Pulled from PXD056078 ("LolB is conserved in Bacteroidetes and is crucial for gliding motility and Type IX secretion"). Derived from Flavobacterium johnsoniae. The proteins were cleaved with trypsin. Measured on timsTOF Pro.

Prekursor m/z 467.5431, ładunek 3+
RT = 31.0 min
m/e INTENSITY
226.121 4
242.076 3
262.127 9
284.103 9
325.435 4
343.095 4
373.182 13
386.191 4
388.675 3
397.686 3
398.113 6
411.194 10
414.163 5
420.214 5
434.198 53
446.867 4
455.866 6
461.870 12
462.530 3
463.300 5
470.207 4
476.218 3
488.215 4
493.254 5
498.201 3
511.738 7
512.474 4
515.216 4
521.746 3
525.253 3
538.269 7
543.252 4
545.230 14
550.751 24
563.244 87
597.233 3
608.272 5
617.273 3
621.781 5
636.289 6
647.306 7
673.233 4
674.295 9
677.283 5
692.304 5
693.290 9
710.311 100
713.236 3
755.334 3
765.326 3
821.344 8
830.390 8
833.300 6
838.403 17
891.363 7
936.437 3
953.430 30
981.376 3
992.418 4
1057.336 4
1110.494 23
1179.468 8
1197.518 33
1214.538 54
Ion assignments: 434.198 y4; 563.244 y5; 710.311 y6; 953.430 y8; 550.751 y9(2+); 1214.538 y10; 838.403 b6; 545.230 y5-H2O; 692.304 y6-H2O; 693.290 y6-NH3; 411.194 y7-NH3(2+); 1197.518 y10-NH3; 284.103 b2-NH3; 674.295 b5-NH3; 461.870 p-NH3(3+)
Sequence: WNFDKFEGSDR
Chance of being right: 0.99
Lower-ranked matches: none
PTMs: none
Bond coverage: 6 of 10
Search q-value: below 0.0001
Stretches of unproven order: D4-K5, G8-R11